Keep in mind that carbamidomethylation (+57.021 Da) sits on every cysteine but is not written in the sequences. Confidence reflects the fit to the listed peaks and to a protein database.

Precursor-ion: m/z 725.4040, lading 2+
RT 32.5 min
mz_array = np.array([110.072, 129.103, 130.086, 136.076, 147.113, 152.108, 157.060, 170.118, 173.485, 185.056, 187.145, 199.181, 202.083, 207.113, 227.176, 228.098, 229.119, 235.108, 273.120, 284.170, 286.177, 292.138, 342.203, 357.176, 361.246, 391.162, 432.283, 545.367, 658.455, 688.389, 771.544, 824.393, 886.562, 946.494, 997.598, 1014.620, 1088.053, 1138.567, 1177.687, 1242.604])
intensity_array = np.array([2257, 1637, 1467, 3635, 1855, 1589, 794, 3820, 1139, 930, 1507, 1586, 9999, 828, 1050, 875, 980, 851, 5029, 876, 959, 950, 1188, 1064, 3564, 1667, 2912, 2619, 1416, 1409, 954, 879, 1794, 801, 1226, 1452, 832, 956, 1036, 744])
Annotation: 147.113 -> y1; 361.246 -> y2; 432.283 -> y3; 545.367 -> y4; 658.455 -> y5; 886.562 -> y7; 1014.620 -> y8; 1177.687 -> y9; 202.083 -> b2; 273.120 -> b3; 129.103 -> y1-H2O; 130.086 -> y1-NH3; 997.598 -> y8-NH3; 185.056 -> b2-NH3; 199.181 -> internal LL-CO; 207.113 -> internal AY-CO; 227.176 -> internal LL; 229.119 -> internal DL; 235.108 -> internal AY; 286.177 -> internal AK(hib); 342.203 -> internal DLL; 357.176 -> internal QDL; 136.076 -> imm. Y
Candidates, best first:
1) SNAYQDLLLAK(hib)K (confidence 0.90)
Mods: hydroxyisobutyrylation on K11
Formula: C65H108N16O21
Calculated mass: 1448.7875 Da
Share of listed intensity explained: 69%
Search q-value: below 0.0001
Species: Mus musculus
Neutral mass: 1448.793 Da

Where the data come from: Source species: Mus musculus. Digestion protease: trypsin. Which instrument and fragmentation? Q Exactive Plus and HCD.